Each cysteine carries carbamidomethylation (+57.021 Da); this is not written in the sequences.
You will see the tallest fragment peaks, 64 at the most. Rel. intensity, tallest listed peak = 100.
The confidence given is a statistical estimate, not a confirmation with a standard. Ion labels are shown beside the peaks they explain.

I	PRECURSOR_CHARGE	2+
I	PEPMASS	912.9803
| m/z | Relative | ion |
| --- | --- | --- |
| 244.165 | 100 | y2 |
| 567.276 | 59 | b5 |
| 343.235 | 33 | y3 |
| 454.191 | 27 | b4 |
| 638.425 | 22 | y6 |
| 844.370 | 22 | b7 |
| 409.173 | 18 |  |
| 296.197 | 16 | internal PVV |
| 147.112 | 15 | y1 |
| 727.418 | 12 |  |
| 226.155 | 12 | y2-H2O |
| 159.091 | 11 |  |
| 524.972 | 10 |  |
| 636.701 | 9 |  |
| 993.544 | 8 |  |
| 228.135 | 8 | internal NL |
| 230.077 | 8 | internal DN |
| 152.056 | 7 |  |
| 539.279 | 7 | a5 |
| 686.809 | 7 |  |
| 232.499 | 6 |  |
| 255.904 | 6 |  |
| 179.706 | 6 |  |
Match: (-17.03)-QIDNLNYNQTPVVVPK, 90%
PTMs: cyclisation to pyroglutamate on the N-terminus
Calculated mass: 1823.9418 Da
Precursor error: +2.3 ppm
Share of listed intensity explained: 77%
From protein: Nuclear anchorage protein 1 (anc-1, Q9N4M4)
Taxon: Caenorhabditis elegans
Order taken from the database: Q1-N4, N6-Y7, N8-T10, P11-V13

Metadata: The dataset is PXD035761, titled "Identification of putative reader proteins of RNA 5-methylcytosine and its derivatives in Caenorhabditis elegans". The sample analysed here came from Caenorhabditis elegans. Conditions of this sample: material: whole worm lysate, RNA bait pulldown; time: gravid adult; medium: NGM plates with E. coli HB101. Cleavage enzyme: trypsin. Recorded on Q Exactive. The peak lists were processed by MaxQuant, which moves fragments of known charge to their 1+ m/z.